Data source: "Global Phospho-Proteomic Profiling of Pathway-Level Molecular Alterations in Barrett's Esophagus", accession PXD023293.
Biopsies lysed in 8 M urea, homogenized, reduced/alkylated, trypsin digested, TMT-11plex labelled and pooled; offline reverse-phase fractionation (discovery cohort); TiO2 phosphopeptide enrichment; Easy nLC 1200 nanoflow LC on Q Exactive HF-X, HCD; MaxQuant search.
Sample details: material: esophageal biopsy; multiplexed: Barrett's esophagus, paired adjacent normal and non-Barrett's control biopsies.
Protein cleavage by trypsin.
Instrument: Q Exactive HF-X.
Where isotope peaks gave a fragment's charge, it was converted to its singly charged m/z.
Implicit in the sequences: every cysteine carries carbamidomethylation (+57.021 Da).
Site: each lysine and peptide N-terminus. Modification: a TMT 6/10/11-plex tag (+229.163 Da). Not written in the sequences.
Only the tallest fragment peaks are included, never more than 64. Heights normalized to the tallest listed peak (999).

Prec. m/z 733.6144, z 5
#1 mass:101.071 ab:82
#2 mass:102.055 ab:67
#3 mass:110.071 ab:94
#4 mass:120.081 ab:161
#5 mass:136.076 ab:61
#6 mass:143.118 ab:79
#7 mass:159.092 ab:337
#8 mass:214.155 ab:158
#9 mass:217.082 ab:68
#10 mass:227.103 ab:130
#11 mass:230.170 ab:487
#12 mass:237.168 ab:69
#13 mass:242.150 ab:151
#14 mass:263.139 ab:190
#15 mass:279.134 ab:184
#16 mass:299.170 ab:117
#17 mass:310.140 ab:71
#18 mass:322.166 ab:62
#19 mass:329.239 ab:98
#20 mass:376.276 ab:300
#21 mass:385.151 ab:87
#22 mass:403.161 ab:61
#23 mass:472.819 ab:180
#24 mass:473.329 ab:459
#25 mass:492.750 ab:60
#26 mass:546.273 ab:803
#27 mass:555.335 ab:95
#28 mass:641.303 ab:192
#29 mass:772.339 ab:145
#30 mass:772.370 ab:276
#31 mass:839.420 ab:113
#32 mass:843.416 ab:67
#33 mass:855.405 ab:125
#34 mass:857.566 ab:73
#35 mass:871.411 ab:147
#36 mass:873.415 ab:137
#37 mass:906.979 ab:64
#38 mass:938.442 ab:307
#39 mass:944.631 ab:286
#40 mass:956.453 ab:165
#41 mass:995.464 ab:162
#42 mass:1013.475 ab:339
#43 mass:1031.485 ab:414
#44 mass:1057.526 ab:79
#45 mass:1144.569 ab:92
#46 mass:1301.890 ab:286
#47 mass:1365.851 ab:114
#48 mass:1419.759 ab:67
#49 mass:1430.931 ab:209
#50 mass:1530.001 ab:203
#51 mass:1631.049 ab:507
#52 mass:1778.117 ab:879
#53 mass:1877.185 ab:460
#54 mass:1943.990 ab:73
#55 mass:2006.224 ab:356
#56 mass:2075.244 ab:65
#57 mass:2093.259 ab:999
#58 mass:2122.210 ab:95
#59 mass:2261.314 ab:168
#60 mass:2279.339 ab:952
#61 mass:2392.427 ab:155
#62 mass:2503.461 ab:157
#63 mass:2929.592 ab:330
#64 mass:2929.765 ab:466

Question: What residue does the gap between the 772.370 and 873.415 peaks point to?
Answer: The observed gap, 101.045, agrees with the residue mass of threonine (T), 101.048.

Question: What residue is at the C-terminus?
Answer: K = lysine.

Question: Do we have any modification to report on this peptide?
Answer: No, none.

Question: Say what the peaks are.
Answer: 2093.259: y13, 2279.339: y14, 1778.117: y10, 546.273: b4, 1631.049: y9, 230.170: intact tag, 1877.185: y11, 1031.485: b9, 2006.224: y12, 1013.475: b9-H2O, 159.092: immonium W, 376.276: y1, 944.631: y5, 1301.890: y6, 772.370: b6, 1430.931: y7, 1530.001: y8, 472.819: y5(2+), 2261.314: y14-H2O, 956.453: b8-H2O, 120.081: immonium F, 214.155: internal-IQ-CO, 2503.461: y16-NH3, 2392.427: y15, 242.150: internal-IQ, 873.415: b7, 227.103: internal-PE, 855.405: b7-H2O, 299.170: internal-GIQ, 1144.569: b10, 385.151: internal-WSE-H2O, 101.071: immonium Q, 217.082: internal-SE, 102.055: immonium E, 2075.244: y13-H2O, 403.161: internal-WSE

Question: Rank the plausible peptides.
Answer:
1) GGSDPETTGIQIWSEVFTVEKPGGKK [very strong, 99%]

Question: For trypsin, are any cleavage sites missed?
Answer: Missed after K25; count 1.

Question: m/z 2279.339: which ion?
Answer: m/z 2279.339 = y14; the last 14 residues (WSEVFTVEKPGGKK), charge 1+.